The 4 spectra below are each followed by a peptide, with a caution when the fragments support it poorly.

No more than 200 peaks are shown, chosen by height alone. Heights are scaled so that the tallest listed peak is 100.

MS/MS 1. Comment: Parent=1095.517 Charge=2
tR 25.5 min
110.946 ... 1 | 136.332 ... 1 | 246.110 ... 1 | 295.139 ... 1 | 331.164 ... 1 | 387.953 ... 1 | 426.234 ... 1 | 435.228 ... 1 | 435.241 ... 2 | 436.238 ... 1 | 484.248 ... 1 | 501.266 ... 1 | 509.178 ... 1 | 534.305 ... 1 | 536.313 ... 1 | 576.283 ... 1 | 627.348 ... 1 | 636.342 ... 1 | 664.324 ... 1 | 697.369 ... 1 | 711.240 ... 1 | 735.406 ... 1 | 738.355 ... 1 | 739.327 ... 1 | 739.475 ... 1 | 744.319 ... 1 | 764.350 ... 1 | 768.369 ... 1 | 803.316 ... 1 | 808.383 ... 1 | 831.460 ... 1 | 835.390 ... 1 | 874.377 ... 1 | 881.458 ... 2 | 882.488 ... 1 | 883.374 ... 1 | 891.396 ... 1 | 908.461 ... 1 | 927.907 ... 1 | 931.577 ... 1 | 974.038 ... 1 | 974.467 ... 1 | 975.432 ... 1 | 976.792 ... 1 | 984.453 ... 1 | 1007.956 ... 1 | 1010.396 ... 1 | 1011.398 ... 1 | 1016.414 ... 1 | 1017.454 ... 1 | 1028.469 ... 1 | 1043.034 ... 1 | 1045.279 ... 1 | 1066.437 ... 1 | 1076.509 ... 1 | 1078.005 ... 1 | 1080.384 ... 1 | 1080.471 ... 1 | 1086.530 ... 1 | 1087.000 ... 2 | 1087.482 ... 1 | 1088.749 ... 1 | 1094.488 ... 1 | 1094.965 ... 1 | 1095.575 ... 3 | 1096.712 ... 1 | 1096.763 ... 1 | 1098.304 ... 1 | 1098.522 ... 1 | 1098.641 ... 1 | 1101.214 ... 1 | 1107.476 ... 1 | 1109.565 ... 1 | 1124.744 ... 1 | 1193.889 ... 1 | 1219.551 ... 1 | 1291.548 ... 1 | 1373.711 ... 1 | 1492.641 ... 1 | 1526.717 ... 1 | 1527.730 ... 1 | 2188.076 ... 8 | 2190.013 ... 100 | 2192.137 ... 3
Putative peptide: (cam)-VSSLGYGSGFC(cam)HPSYVPYR
Confidence: doubtful
Not ruled out: -
Observed mass: 2189.019 Da
Fragment assignments: y3 = 435.24; y4 = 534.31; y5 = 697.37; y7 = 881.46; y13 = 1526.72; y18^2+ = 1017.45; b3 = 331.16; b5 = 501.27; b6 = 664.32; b8 = 808.38; b4-18 = 426.23; b12-18 = 1291.55; parent-17^2+ = 1087.00; parent = 2190.01; y13 isotope = 1527.73

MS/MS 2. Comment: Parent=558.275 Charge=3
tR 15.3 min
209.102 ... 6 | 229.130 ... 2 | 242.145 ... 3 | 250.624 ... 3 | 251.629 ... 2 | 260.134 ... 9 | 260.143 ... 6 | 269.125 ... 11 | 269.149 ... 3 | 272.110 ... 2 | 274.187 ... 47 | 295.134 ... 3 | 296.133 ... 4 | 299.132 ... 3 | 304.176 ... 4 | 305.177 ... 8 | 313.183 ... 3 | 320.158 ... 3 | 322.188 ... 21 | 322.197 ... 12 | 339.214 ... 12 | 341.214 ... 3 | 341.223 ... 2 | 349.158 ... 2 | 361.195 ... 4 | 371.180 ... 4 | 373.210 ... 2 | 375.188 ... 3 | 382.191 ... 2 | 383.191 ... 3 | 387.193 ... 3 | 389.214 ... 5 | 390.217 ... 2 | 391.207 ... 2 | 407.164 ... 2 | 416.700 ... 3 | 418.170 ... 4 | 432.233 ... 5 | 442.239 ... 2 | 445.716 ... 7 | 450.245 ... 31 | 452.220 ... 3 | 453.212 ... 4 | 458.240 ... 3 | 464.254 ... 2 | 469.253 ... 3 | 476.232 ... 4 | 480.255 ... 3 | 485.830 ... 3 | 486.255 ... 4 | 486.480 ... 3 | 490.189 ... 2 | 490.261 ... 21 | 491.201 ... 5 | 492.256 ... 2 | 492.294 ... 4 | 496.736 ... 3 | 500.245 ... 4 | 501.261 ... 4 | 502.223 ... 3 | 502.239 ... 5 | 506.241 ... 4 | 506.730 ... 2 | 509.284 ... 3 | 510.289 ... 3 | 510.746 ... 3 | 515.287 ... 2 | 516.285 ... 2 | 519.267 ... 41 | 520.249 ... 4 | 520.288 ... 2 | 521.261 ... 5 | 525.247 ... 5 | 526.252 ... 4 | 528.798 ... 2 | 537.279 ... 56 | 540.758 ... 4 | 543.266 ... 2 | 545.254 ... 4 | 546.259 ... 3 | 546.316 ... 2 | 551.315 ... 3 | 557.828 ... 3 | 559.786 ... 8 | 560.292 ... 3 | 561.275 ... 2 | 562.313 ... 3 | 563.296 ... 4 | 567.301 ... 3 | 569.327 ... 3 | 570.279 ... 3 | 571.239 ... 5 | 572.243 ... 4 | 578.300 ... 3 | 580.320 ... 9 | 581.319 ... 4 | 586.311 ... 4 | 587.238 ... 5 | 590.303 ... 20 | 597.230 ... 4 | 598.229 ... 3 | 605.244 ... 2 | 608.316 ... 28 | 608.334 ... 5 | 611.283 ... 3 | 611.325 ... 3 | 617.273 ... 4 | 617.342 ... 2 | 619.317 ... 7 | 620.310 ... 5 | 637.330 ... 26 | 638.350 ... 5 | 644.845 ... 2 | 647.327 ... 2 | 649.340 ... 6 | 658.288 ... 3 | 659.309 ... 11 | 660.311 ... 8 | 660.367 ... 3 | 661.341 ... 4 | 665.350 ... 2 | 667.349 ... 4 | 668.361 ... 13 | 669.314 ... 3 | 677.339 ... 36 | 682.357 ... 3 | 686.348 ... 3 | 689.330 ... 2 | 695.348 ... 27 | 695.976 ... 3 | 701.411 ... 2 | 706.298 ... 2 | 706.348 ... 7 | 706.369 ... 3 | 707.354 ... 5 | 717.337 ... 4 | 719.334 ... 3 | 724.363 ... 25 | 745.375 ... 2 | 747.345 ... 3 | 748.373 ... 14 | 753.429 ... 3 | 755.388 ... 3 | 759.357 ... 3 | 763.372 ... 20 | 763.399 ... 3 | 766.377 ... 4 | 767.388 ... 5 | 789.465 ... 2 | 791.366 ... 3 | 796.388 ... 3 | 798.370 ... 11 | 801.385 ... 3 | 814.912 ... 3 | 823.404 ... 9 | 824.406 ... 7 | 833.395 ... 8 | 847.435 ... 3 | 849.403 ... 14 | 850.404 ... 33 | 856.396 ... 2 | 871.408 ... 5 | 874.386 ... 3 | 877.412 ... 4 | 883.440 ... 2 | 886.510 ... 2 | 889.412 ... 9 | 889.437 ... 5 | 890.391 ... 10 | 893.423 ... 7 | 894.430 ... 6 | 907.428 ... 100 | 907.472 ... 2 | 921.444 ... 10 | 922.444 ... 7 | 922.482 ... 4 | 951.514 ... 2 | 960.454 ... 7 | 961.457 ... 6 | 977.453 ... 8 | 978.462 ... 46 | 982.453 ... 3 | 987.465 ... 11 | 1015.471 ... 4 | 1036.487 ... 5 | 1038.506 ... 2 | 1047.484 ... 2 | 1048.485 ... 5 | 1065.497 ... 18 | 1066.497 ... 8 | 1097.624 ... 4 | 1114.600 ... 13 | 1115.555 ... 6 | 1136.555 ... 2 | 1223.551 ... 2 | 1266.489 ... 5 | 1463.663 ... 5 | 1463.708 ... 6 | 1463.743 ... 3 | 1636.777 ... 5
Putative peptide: HALQSASAGSGS(-h2o)FTDVR
Confidence: tentative
Not ruled out: HALQSASAGS(-h2o)GSFTDVR (doubtful)
Observed mass: 1671.803 Da
Fragment assignments, taking the likeliest candidate: y2 = 274.19; y3 = 389.21; y4 = 490.26; y5 = 637.33; y6 = 706.35; y7 = 763.37; y7^2+ = 382.19; y8 = 850.40; y9 = 907.43; y10 = 978.46; y11 = 1065.50; y13 = 1223.55; b2 = 209.10; b3 = 322.19; b4 = 450.25; b5 = 537.28; b6 = 608.32; b7 = 695.35; b8 = 766.38; b9 = 823.40; b12 = 1036.49; y5-18 = 619.32; y5-17 = 620.31; y6-17 = 689.33; y8-18^2+ = 416.70; y9-18 = 889.41; y9-17 = 890.39; y10-18 = 960.45; y11-18 = 1047.48; b3-18 = 304.18; b4-18 = 432.23; b5-18 = 519.27; b5-17 = 520.25; b5-18^2+ = 260.13; b6-18 = 590.30; b7-18 = 677.34; b8-18 = 748.37; a5 = 509.28; a6 = 580.32; a7 = 667.35; y3 isotope = 390.22; a6 isotope = 581.32; y6 isotope = 707.35; b9 isotope = 824.41; y10-18 isotope = 961.46; y11 isotope = 1066.50

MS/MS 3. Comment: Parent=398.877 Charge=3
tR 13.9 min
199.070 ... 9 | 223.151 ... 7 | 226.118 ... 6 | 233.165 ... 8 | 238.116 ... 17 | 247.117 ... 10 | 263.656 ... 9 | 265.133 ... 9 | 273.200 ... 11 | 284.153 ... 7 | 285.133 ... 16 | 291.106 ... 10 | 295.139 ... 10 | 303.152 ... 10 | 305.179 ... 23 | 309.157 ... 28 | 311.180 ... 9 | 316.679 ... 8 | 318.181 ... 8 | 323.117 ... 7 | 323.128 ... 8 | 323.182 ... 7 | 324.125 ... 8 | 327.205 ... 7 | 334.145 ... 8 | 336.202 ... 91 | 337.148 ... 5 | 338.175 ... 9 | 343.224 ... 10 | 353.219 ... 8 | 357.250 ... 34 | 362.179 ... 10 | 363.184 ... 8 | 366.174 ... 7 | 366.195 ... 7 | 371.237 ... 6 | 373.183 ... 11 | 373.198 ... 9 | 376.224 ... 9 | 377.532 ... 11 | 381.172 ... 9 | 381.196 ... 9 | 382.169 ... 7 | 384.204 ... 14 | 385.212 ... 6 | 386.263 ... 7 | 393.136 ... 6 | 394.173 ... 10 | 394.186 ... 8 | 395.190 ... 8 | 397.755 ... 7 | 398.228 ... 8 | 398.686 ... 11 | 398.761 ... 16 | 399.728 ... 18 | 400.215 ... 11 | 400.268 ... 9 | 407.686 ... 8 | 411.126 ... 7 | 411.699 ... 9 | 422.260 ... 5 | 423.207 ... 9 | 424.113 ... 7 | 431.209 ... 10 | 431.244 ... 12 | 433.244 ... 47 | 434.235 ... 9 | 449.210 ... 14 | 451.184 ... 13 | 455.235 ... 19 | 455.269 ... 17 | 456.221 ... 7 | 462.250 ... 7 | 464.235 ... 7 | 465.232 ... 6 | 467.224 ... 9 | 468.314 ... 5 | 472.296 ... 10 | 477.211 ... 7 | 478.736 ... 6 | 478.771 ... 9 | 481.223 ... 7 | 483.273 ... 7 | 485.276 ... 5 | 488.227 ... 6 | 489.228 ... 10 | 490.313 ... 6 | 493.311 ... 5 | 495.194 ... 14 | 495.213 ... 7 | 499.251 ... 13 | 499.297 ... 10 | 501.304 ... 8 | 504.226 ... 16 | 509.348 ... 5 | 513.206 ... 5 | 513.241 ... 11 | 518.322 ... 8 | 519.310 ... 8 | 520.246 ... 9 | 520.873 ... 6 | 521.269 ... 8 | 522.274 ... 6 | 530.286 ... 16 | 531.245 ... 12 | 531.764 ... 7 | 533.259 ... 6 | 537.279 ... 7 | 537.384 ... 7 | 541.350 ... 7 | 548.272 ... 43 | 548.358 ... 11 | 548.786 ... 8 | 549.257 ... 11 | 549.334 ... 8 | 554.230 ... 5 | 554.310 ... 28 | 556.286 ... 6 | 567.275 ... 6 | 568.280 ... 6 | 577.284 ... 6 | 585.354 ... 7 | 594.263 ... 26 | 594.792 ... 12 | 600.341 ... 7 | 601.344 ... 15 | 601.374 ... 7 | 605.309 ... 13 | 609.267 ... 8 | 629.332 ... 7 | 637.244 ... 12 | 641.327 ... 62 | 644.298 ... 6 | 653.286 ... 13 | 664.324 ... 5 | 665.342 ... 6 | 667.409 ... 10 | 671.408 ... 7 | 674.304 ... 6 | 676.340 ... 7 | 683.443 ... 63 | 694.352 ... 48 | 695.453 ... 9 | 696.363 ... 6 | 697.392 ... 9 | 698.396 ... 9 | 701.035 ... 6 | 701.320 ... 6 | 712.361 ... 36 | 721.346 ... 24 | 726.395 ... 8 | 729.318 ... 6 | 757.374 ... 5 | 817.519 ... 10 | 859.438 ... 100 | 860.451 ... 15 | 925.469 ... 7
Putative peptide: VVHFAE(-h2o)PGAGTK
Confidence: fairly confident
Not ruled out: -
Elemental formula: C55H83N15O15 | Bond coverage: 8 of 11 | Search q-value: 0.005 | Observed mass: 1193.609 Da | Order taken from the database: V2-H3, G10-K12
Fragment assignments: y3 = 305.18; y4 = 376.22; y5 = 433.24; y6 = 530.29; y7 = 641.33; y8 = 712.36; y9 = 859.44; y11^2+ = 548.27; b3 = 336.20; b4 = 483.27; b5 = 554.31; b6 = 665.34; y8-18 = 694.35; b10-18^2+ = 465.23; internal PGA = 226.12; internal AE(-h2o)PG = 337.15; internal VHF = 384.20; internal VHF isotope = 385.21

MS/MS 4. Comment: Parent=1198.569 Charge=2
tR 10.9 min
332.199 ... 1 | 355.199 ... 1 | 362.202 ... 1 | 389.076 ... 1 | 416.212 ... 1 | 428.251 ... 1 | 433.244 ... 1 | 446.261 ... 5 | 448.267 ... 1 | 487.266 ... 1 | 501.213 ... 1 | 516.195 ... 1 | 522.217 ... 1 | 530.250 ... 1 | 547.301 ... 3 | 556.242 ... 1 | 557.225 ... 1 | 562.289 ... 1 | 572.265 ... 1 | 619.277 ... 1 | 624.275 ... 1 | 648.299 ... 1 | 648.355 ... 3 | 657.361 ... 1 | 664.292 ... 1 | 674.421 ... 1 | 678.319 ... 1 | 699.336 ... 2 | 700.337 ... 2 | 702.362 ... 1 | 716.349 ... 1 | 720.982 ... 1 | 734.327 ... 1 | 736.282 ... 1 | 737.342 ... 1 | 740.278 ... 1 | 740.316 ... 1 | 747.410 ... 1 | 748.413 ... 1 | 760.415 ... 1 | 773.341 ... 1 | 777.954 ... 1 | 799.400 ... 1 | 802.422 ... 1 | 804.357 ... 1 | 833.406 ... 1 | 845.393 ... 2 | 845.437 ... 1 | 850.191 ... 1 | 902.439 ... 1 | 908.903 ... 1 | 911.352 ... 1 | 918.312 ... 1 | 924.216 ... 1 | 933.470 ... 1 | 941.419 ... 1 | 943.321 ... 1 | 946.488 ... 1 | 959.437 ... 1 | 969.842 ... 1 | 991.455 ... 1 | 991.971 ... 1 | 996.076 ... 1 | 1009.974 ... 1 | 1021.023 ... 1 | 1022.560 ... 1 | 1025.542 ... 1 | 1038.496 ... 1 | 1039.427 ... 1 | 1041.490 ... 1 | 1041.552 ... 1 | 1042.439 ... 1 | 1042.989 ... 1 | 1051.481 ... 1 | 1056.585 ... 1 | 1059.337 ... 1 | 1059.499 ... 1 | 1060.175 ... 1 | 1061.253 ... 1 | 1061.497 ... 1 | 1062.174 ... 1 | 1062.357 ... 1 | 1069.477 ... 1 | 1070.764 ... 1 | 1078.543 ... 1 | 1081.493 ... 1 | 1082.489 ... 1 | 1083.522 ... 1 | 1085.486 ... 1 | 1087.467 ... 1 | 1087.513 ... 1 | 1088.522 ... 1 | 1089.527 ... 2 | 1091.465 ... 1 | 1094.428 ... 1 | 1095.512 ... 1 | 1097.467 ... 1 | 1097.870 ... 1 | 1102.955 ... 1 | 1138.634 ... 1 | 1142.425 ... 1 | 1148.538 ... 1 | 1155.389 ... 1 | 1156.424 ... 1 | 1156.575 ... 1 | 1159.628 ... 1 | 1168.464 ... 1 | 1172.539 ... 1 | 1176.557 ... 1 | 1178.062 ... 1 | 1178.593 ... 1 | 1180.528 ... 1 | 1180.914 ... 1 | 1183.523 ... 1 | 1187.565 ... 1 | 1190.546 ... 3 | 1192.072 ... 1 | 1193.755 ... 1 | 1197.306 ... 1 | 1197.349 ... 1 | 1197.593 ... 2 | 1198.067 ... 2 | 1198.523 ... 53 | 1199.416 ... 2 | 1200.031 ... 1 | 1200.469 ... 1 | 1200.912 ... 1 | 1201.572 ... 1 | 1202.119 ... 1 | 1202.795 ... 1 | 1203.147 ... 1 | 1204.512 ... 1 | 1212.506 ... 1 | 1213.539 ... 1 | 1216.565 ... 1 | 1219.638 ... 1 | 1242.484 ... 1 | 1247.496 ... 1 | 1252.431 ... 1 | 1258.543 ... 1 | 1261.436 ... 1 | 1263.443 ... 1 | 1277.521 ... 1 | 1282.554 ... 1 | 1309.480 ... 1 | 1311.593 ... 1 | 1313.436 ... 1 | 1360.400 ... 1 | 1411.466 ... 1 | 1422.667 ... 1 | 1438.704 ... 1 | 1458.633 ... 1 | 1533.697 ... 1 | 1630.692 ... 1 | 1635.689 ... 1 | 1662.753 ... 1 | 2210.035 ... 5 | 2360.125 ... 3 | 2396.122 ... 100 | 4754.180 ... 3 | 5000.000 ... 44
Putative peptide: SVQTN(deam)SVQNQGSSSQNTTTPTTK
Confidence: leaning
Not ruled out: -
Observed mass: 2395.123 Da
Fragment assignments: y4 = 446.26; y5 = 547.30; y6 = 648.36; y10 = 1078.54; y20^2+ = 1041.49; y21 = 2210.04; b4 = 416.21; b8 = 845.39; b9 = 959.44; b10 = 1087.51; b15 = 1533.70; y4-18 = 428.25; y8-18 = 845.44; y10-17 = 1061.50; y11-17 = 1148.54; y16-17 = 1662.75; b7-18 = 699.34; b9-18 = 941.42; b10-18 = 1069.48; b12-18 = 1213.54; b16-17 = 1630.69; a10 = 1059.50; parent = 2396.12; b7-18 isotope = 700.34; b10 isotope = 1088.52

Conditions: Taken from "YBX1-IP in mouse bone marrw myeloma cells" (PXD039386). The biological material was derived from Mus musculus. Sample details: material: bone marrow myeloma cells; treatment: immunoprecipitation with anti-YBX1 antibody; extract: YBX1 immunoprecipitate, in-gel trypsin digest. Cleaved with trypsin. Instrument: Q Exactive HF (fragmentation by CID).